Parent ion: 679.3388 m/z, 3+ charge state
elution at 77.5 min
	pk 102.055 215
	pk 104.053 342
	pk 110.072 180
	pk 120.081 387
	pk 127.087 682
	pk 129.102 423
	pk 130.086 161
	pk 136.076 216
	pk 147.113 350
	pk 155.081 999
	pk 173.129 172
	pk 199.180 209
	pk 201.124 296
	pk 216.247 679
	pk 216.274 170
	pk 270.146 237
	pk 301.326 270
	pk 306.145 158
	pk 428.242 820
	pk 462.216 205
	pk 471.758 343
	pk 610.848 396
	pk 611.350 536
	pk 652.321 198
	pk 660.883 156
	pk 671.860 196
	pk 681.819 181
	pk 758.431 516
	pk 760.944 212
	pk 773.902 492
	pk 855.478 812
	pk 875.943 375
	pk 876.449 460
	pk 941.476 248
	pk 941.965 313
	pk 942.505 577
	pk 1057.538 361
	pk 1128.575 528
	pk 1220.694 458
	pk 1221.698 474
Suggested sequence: GPMGFGFTIADSPGGGGQRVK 0.99
Formula: C89H138N26O27S; Monoisotopic mass: 2034.9945 Da; Matched intensity: 62%; Backbone bonds with an ion: 10 of 20; Protein: Membrane-associated guanylate kinase, WW and PDZ domain-containing protein 1 (Magi1, Q6RHR9); Location: 641-661
Matched peaks:
104.053 → imm. M
120.081 → imm. F
127.087 → a2
129.102 → y1-H2O
130.086 → y1-NH3
147.113 → y1
155.081 → b2
306.145 → internal GFT
428.242 → y9 2+
471.758 → y10 2+
671.860 → y14 2+
758.431 → y8
773.902 → y16 2+
855.478 → y9
875.943 → y18 2+
876.449 → y18 2+ M+1
941.476 → y19 2+
942.505 → y10
1057.538 → y11
1128.575 → y12

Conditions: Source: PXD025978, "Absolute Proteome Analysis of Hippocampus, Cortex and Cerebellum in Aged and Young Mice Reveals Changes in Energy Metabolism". The sample comes from Mus musculus. The sample: strain: C57BL/10J; extract: SDS lysate, MED FASP LysC and trypsin digest. The sample was digested using trypsin. Acquired on Q Exactive HF with HCD.